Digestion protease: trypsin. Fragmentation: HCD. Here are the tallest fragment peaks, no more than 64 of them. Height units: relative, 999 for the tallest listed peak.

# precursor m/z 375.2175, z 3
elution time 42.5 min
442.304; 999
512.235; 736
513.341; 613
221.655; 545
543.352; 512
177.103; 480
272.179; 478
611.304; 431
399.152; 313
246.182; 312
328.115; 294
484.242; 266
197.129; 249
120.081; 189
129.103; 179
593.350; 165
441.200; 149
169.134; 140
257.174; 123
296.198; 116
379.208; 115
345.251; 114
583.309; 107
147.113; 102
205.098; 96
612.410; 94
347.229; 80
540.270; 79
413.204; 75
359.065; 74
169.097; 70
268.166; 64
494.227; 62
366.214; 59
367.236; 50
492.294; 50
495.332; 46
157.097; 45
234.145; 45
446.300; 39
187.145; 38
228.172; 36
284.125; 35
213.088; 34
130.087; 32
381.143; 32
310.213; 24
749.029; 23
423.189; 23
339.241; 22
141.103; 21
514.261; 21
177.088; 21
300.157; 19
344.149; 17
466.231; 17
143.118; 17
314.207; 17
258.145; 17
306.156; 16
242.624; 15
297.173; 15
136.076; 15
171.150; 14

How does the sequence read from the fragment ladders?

The precursor at m/z 375.2175 with charge 3+ has a neutral mass of 1122.631 Da.

From a start of water plus a proton (19.018), the y ions read from the C-terminal end:
y1 147.113: +128.095 = K
y2 246.182: +99.069 = V
y3 345.251: +99.069 = V
y4 442.304: +97.053 = P
y5 513.341: +71.037 = A
y6 612.410: +99.069 = V
How far from the last y ion to MH+? 511.23 = a gap, not read here

The b series is read from the N-terminus and starts from a proton (1.007):
b2 169.097: +168.090 = possibly A + P (order not shown)
b3 284.125: +115.028 = D
b4 399.152: +115.027 = D
b5 512.235: +113.083 = L/I
b6 611.304: +99.069 = V

From these steps alone: <gap 168.090>DDLVAPVVK. L stands for leucine or isoleucine, which have the same mass.

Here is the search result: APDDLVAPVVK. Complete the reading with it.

The gap of 168.090 is AP, calculated 168.090.
Whole peptide: calculated 1122.628 Da, measured 1122.631.

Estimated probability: 99%
Interpreted peaks: 129.103 y1-H2O | 130.087 y1-NH3 | 141.103 a2 | 147.113 y1 | 169.097 b2 | 169.134 internal PV-CO | 197.129 internal PV | 213.088 internal PD | 221.655 y4++ | 228.172 y2-H2O | 246.182 y2 | 257.174 y5++ | 268.166 internal VAP | 284.125 b3 | 296.198 internal PVV | 328.115 internal PDD | 344.149 internal DDL | 345.251 y3 | 367.236 internal VAPV | 381.143 b4-H2O | 399.152 b4 | 441.200 internal PDDL | 442.304 y4 | 484.242 a5 | 494.227 b5-H2O | 512.235 b5 | 513.341 y5 | 540.270 internal PDDLV | 583.309 a6 | 611.304 b6 | 612.410 y6